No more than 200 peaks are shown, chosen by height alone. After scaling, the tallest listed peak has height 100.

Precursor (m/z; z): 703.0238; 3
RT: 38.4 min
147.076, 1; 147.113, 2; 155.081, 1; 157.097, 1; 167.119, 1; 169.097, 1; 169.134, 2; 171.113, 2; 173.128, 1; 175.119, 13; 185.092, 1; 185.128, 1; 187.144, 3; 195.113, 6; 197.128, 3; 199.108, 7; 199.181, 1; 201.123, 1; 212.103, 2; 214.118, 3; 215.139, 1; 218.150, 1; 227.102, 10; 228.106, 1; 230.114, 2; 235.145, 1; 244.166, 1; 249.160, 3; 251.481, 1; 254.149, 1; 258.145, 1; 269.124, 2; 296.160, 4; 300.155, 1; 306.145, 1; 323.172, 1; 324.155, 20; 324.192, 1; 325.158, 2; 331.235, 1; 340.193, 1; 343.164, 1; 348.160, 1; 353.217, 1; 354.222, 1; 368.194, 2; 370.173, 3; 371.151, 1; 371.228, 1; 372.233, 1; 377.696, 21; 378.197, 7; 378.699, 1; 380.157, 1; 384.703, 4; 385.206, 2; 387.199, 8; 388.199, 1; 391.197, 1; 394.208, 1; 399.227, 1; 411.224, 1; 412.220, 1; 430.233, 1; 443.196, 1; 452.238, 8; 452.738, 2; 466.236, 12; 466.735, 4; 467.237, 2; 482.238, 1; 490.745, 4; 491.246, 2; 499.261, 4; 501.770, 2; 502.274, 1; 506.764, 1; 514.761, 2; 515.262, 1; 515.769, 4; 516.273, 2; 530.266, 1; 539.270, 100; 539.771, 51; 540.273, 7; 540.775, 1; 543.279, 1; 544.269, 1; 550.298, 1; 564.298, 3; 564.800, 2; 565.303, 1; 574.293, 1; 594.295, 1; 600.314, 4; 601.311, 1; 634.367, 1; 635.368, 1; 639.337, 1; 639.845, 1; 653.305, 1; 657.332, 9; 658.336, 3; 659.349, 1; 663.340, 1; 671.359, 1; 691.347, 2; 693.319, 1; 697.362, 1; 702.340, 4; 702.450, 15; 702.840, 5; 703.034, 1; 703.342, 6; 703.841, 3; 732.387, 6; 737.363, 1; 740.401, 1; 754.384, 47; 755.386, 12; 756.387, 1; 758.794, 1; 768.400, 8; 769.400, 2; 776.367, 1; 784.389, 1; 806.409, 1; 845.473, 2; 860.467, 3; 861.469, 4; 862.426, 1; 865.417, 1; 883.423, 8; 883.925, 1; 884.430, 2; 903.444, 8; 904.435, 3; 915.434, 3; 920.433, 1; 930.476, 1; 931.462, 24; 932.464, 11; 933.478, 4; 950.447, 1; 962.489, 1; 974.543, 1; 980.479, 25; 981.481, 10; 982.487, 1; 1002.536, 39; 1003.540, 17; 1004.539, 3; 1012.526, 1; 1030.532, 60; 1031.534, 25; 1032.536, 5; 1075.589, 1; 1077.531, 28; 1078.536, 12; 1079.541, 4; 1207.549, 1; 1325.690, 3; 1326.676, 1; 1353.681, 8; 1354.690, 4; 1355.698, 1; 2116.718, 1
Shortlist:
- PSSARPTAYVPPEPGGGVPDR	high, 99%
Theoretical neutral mass: 2106.0494 Da; Precursor error: +0.1 ppm; Matched intensity: 83%; Cleavages seen: 14 of 20; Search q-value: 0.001; Protein match: Adventurous gliding motility protein AgmX (agmX, Q1D2V2); Observed mass: 2106.050 Da; Order taken from the database: P1-S2, S3-A4, P6-T7, G16-V18, P19-D20
Marked peaks: int(PG) = 155.081, a2 = 157.097, int(PP-CO) = 167.119, int(VP-CO) = 169.134, int(PT-CO) = 171.113, y1 = 175.119, b2 = 185.092, int(PP) = 195.113, int(VP) = 197.128, int(PT) = 199.108, int(PGG) = 212.103, int(GGV) = 214.118, int(PE) = 227.102, int(PE) iso1 = 228.106, int(GVP) = 254.149, int(PGGG) = 269.124, int(PPE-H2O) = 306.145, int(PPE) = 324.155, int(PPE) iso1 = 325.158, b4 = 343.164, int(PGGGV) = 368.194, y3-NH3 = 370.173, y8++ = 377.696, y8++ iso1 = 378.197, y8++ iso2 = 378.699, b8++ = 384.703, b8++ iso1 = 385.206, y3 = 387.199, y3 iso1 = 388.199, b9++ = 466.236, b9++ iso1 = 466.735, b9++ iso2 = 467.237, b5-NH3 = 482.238, y10++ = 490.745, y10++ iso1 = 491.246, b5 = 499.261, b10-H2O++ = 506.764, b10++ = 515.769, b10++ iso1 = 516.273, y11-H2O++ = 530.266, y11++ = 539.270, y11++ iso1 = 539.771, y11++ iso2 = 540.273, y11++ iso3 = 540.775, b11++ = 564.298, b11++ iso1 = 564.800, b11++ iso2 = 565.303, y6 = 600.314, y7 = 657.332, y7 iso1 = 658.336, b7 = 697.362, y8-NH3 = 737.363, a8 = 740.401, y8 = 754.384, y8 iso1 = 755.386, y8 iso2 = 756.387, b8 = 768.400, b8 iso1 = 769.400, y9-H2O = 865.417, y9 = 883.423, y9 iso1 = 884.430, b9 = 931.462, b9 iso1 = 932.464, y10 = 980.479, y10 iso1 = 981.481, y10 iso2 = 982.487, a10 = 1002.536, a10 iso1 = 1003.540, a10 iso2 = 1004.539, b10-H2O = 1012.526, b10 = 1030.532, b10 iso1 = 1031.534, b10 iso2 = 1032.536, y11 = 1077.531, y11 iso1 = 1078.536, y11 iso2 = 1079.541, a13 = 1325.690, b13 = 1353.681, b13 iso1 = 1354.690, b13 iso2 = 1355.698

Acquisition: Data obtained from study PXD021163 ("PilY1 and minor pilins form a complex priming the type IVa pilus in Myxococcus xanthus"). Material from Myxococcus xanthus DK 1622 was analysed. Sample conditions: strain: DK1622 derivative. Proteolysis was carried out with trypsin. Measured on Q Exactive.